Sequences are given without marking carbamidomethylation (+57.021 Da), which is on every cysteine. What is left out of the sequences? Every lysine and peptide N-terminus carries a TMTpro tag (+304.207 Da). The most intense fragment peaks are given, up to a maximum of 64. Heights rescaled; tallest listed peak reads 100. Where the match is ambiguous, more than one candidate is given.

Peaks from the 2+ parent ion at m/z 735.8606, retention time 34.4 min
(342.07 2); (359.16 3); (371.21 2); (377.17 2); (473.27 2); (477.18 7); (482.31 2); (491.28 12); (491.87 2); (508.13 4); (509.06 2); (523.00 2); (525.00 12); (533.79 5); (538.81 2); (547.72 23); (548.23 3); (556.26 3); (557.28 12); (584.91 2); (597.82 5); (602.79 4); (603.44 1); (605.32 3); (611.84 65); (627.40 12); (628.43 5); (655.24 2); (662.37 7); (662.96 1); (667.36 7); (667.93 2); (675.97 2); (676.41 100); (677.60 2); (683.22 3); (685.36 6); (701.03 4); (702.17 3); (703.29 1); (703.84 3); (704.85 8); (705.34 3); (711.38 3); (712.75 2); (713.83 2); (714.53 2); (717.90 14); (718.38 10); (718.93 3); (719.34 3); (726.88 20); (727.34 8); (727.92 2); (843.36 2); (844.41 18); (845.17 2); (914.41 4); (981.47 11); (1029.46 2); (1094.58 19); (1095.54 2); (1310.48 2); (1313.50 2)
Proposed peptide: HDATDHLQET (confident, 99%)
Modifications: only the fixed ones; Calculated mass: 1469.7071 Da; Error: -0.3 ppm; Share of listed intensity explained: 64%; Species: Streptomyces formicae; Measured neutral mass: 1469.707 Da; Residues whose order the peaks leave open: A3-D5
Peaks accounted for:
(342.07 2) (none); (359.16 3) (y3-H2O); (371.21 2) (none); (377.17 2) (y3); (473.27 2) (none); (477.18 7) (none); (482.31 2) (none); (491.28 12) (b6^2+); (491.87 2) (none); (508.13 4) (none); (509.06 2) (none); (523.00 2) (none); (525.00 12) (none); (533.79 5) (none); (538.81 2) (none); (547.72 23) (b7^2+); (548.23 3) (none); (556.26 3) (none); (557.28 12) (b2); (584.91 2) (none); (597.82 5) (none); (602.79 4) (none); (603.44 1) (none); (605.32 3) (none); (611.84 65) (b8^2+); (627.40 12) (y5); (628.43 5) (none); (655.24 2) (none); (662.37 7) (none); (662.96 1) (none); (667.36 7) (none); (667.93 2) (none); (675.97 2) (none); (676.41 100) (b9^2+); (677.60 2) (none); (683.22 3) (none); (685.36 6) (none); (701.03 4) (none); (702.17 3) (none); (703.29 1) (none); (703.84 3) (none); (704.85 8) (none); (705.34 3) (none); (711.38 3) (b4-H2O); (712.75 2) (none); (713.83 2) (none); (714.53 2) (none); (717.90 14) (none); (718.38 10) (none); (718.93 3) (none); (719.34 3) (none); (726.88 20) (precursor-H2O^2+); (727.34 8) (none); (727.92 2) (none); (843.36 2) (none); (844.41 18) (b5); (845.17 2) (none); (914.41 4) (y8); (981.47 11) (b6); (1029.46 2) (y9); (1094.58 19) (b7); (1095.54 2) (b7 iso1); (1310.48 2) (none); (1313.50 2) (none)

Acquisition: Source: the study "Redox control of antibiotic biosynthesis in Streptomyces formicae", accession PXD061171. Sample from Streptomyces formicae. Experimental condition: material: whole-cell biomass; medium: SFM agar; time: 5 days growth. Digestion enzyme: trypsin. Tandem mass spectra were obtained on Orbitrap Eclipse by means of CID fragmentation. Fragment masses are of low resolution, good to about 0.5 m/z.